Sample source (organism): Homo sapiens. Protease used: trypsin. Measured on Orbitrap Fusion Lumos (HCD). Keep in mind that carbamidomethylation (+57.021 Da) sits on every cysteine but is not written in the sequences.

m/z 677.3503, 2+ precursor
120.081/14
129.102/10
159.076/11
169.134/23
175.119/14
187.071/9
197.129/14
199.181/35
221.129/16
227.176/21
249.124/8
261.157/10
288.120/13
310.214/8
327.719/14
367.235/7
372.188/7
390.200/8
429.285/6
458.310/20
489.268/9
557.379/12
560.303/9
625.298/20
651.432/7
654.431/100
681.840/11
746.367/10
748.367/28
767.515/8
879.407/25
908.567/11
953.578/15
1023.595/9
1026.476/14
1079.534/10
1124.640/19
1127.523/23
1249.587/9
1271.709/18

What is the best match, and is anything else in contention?
LLTFMGMAVENK
P(correct): 0.99

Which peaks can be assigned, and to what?
120.081 is imm(F); 129.102 is y1-H2O; 199.181 is a2; 227.176 is b2; 261.157 is y2; 310.214 is b3-H2O; 372.188 is y3-H2O; 390.200 is y3; 489.268 is y4; 560.303 is y5; 748.367 is y7; 879.407 is y8; 1026.476 is y9; 1127.523 is y10

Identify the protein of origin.
Eukaryotic translation initiation factor 3 subunit M (EIF3M, Q7L2H7), residues 279 to 290.